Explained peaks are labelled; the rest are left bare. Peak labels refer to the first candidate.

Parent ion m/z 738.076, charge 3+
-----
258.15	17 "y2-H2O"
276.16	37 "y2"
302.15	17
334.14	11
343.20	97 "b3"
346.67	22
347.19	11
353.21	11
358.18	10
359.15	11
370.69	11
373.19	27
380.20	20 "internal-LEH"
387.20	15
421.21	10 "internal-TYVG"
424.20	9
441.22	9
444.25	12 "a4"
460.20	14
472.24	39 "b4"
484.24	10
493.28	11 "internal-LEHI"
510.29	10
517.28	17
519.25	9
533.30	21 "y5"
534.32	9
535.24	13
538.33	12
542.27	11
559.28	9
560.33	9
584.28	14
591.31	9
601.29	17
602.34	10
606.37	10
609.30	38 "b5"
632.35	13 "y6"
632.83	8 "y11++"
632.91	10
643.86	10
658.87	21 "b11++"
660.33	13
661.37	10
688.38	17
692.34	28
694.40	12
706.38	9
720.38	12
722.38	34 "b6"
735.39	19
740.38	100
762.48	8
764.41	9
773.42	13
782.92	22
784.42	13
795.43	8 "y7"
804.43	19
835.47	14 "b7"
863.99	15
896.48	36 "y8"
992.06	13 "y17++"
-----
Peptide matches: {"TQLEHILLRPDTYVGSIEK": "near certain"}
Share of listed intensity explained: 40%
Bonds covered: 12 of 18
From protein: DNA topoisomerase 2 (LOC123401725, A0A8I6YCV4)
Residues: 36-54
Neutral mass: 2211.206 Da
Residues whose order the peaks leave open: T1-Q2, R9-D11, G15-I17, E18-K19

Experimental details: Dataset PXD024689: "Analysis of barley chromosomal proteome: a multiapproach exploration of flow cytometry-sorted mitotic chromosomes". Biological source: Hordeum vulgare. The study characterises the proteome of barley mitotic metaphase chromosomes purified by flow cytometric sorting, testing several nuclease-assisted protein extraction and peptide fractionation protocols. Enrichment of chromosomal proteins was assessed against the original root-tip homogenate and the chromosome-depleted fraction. Experimental condition: strain: Morex. Proteolysis: trypsin. Instrument = maXis.